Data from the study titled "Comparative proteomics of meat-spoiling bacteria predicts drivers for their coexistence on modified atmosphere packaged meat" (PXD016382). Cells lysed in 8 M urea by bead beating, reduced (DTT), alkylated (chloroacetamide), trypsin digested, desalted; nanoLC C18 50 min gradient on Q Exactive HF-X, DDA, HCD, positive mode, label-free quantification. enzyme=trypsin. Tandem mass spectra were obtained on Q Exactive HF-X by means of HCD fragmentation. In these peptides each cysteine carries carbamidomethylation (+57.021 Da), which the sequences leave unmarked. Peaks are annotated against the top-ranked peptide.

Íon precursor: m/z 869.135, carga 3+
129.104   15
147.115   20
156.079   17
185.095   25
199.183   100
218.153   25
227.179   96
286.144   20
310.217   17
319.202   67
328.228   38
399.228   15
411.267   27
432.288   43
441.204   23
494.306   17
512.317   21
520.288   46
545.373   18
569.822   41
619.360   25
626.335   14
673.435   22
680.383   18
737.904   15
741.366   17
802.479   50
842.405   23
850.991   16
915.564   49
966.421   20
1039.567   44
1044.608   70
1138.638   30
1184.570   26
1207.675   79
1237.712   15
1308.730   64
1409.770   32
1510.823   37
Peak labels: 156.079 y1; 286.144 internal VEG; 399.228 internal VEGL; 520.288 b9^2; 569.822 b10^2; 619.360 b11^2; 626.335 y6; 741.366 y7; 842.405 y8; 1039.567 b9; 1138.638 b10; 1184.570 y11; 1237.712 b11
Potential peptides:
1. RIQNVEGLEVVAINDLTDASQLAH (0.90)
Modifications: none | Chemical formula: C111H185N33O39 | Theoretical neutral mass: 2604.3507 Da | Share of listed intensity explained: 25% | Backbone bonds with an ion: 8 of 23 | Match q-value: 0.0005 | Observed mass: 2604.383 Da | Specificity: one end was not made by the enzyme